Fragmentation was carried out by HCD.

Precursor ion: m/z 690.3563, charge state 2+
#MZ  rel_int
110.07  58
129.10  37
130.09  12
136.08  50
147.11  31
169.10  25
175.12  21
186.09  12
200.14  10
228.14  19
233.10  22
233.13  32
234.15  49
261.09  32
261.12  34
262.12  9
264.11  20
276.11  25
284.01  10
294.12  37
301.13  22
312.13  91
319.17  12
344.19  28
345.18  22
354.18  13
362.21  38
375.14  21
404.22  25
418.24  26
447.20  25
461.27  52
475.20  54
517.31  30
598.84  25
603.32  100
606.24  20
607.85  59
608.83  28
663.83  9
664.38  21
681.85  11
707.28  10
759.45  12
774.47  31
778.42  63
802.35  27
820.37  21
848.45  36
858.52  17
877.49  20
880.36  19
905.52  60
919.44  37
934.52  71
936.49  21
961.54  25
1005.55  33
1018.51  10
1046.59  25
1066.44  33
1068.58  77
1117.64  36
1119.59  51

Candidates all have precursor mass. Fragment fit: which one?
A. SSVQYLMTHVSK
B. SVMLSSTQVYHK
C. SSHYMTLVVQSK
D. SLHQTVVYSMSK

C (SSHYMTLVVQSK). Matched b and y ions per candidate: 3 for A, 1 for B, 15 for C and 2 for D.

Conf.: 99%
Annotation:
- immonium H, 110.07
- y(1)-H2O, 129.10
- y(1)-NH3, 130.09
- immonium Y, 136.08
- y(1), 147.11
- int(VQ-CO), 200.14
- int(VQ), 228.14
- int(MT), 233.10
- y(2), 234.15
- b(3)-H2O, 294.12
- int(HY), 301.13
- b(3), 312.13
- y(3)-H2O, 344.19
- y(3)-NH3, 345.18
- y(3), 362.21
- a(4), 447.20
- y(4), 461.27
- b(4), 475.20
- y(10) 2+, 603.32
- b(5), 606.24
- precursor-NH3 2+, 681.85
- b(6), 707.28
- y(7), 774.47
- b(7)-H2O, 802.35
- b(7), 820.37
- y(8), 905.52
- b(8), 919.44
- b(9), 1018.51
- y(9), 1068.58